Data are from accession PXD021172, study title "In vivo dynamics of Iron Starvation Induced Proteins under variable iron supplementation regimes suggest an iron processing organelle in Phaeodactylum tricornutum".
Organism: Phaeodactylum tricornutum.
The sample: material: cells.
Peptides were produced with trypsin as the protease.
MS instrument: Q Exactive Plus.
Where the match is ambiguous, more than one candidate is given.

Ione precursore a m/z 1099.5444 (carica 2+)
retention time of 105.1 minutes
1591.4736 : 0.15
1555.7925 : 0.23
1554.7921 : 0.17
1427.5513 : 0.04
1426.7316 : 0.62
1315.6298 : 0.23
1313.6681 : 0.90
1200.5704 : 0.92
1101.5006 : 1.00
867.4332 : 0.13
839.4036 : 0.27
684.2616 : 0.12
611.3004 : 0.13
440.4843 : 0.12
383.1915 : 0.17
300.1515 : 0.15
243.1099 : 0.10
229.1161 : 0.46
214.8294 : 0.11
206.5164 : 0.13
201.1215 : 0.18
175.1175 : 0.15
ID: DLATENGALLVFDEVMTGFR (confidence 0.99)
Theoretical neutral mass: 2197.0725 Da; Precursor mass error: +0.8 ppm; Bonds covered: 10 of 19; Measured neutral mass: 2197.074 Da; Order taken from the database: D1-L2, T4-N6, G7-A8, F12-D13, E14-V15, M16-F19
Matched peaks: y9 1101.5006, y10 1200.5704, y11 1313.6681, y12 1426.7316, b2 229.1161, y7 839.4036, y14 iso1 1555.7925, a2 201.1215, y14 1554.7921, b4-H2O 383.1915, b3 300.1515, y1 175.1175, b9-H2O 867.4332, y5 611.3004, int(NGA) 243.1099